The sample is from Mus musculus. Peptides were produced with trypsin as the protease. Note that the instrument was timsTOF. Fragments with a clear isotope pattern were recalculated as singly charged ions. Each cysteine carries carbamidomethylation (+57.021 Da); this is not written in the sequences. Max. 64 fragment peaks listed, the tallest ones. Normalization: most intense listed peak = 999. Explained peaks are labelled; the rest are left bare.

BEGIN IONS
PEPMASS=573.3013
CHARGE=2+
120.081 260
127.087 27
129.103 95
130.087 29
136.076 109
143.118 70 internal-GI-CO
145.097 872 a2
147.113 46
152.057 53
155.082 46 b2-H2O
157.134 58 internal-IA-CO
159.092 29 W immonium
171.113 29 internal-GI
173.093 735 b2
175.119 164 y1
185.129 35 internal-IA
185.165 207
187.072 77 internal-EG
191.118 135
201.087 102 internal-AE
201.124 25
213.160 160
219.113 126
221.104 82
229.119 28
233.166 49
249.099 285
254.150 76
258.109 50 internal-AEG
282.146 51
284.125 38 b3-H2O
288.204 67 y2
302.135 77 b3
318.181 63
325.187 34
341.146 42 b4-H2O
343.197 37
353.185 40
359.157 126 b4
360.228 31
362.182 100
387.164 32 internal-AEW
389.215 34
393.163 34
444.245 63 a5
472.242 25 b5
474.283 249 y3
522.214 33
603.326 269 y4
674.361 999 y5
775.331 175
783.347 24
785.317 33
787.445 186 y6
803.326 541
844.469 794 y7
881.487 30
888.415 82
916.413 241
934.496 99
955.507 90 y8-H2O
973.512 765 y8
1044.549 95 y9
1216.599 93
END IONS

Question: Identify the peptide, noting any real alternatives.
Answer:
- TAEGIAEWLR, 99%

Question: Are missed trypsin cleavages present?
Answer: No, none.

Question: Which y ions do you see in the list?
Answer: y1, y2, y3, y4, y5, y6, y7, y8 and y9.